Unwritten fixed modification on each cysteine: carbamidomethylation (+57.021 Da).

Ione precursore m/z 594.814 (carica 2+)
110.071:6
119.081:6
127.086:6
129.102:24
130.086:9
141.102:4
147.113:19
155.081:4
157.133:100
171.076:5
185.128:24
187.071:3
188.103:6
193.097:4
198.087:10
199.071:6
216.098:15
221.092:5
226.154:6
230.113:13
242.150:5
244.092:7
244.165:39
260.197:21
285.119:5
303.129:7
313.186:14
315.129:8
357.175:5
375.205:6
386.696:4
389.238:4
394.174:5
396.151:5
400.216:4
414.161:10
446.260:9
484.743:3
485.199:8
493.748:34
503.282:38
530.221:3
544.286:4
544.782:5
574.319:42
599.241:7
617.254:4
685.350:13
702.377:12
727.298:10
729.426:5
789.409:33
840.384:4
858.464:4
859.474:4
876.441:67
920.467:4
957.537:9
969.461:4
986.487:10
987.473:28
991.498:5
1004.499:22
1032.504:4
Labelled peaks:
m/z 147.11: y1
m/z 260.20: y2
m/z 389.24: y3
m/z 446.26: y4
m/z 503.28: y5
m/z 574.32: y6
m/z 702.38: y7
m/z 789.41: y8
m/z 876.44: y9
m/z 1004.50: y10
m/z 185.13: b2
m/z 313.19: b3
m/z 400.22: b4
m/z 129.10: y1-H2O
m/z 130.09: y1-NH3
m/z 685.35: y7-NH3
m/z 386.70: y8-NH3²⁺
m/z 986.49: y10-H2O
m/z 987.47: y10-NH3
m/z 493.75: y10-H2O²⁺
m/z 157.13: a2
m/z 187.07: int. GE
m/z 188.10: int. QS-CO
m/z 198.09: int. QS-H2O
m/z 216.10: int. QS
m/z 242.15: int. IQ
m/z 244.09: int. GGE
m/z 285.12: int. QSS-H2O
m/z 303.13: int. QSS
m/z 315.13: int. AGGE
m/z 357.18: int. GGEL
Best match: AIQSSQAGGELK (99%)
Modifications: none; Calculated monoisotopic mass: 1187.6146 Da; Matched intensity: 74%; Protein match: Host cell factor 1 (HCFC1, P51610); Protein positions: 1928-1939; Measured neutral mass: 1187.613 Da; Residues whose order the peaks leave open: A1-I2

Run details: Taxonomy: Homo sapiens. The sample: clinical group: histologically normal; time: adult; material: B cells; extract: basic reversed-phase peptide fractionation; method: basic reversed-phase fractionation, LTQ Orbitrap Elite; fraction: 17. Dissociation method: HCD.